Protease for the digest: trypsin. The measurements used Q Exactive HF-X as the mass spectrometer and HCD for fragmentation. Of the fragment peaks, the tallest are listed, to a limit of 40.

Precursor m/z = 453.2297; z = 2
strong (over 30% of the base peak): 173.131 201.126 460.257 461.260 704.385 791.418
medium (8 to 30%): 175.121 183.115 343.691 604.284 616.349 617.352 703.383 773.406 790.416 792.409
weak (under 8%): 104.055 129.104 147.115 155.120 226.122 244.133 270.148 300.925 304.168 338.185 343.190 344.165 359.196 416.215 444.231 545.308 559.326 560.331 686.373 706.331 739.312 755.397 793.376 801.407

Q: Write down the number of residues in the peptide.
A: It contains 9 residues.

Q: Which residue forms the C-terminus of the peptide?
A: Lysine (K).

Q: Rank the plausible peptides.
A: LSTGMGPDK (prob. 0.99)

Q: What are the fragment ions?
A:
104.055  immonium M
129.104  y1-H2O
147.115  y1
173.131  a2
183.115  b2-H2O
201.126  b2
244.133  y2-H2O
344.165  y7-H2O(2+)
359.196  b4
416.215  y4
604.284  y6